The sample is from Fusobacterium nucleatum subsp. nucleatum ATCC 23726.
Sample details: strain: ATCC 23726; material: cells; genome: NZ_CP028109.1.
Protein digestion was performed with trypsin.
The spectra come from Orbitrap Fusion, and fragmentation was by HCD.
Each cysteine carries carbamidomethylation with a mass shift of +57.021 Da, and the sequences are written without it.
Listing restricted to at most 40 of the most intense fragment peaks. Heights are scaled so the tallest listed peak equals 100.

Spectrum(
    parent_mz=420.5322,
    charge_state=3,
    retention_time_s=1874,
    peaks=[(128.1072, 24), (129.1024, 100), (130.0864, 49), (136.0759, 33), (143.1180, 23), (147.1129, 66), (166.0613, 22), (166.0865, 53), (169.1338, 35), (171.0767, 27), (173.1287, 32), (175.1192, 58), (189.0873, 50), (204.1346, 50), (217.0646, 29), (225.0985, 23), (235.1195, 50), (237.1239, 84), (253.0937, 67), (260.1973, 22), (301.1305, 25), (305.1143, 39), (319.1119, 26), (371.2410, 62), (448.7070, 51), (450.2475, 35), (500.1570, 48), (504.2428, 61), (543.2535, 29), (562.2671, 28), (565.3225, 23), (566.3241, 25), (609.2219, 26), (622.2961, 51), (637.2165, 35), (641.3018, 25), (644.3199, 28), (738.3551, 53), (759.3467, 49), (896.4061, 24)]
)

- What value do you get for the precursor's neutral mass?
  By the relation M = (m/z − 1.00728) × 3, M is 1258.575 Da.

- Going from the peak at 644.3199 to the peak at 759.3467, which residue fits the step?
  Subtraction gives 115.0268, which matches the residue mass of aspartate (D) (115.0269).

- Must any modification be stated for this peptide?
  The answer is no.

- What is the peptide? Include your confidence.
  VTYHDSCHLK
Assignment confidence: 99%

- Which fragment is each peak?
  [(147.1129, "y1"), (260.1973, "y2"), (644.3199, "y5"), (759.3467, "y6"), (896.4061, "y7"), (448.7070, "y7^2"), (129.1024, "y1-H2O"), (130.0864, "y1-NH3"), (173.1287, "a2"), (500.1570, "int HDSC"), (136.0759, "imm. Y")]

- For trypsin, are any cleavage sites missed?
  Zero missed sites.

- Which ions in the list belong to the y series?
  y1, y2, y5, y6 and y7.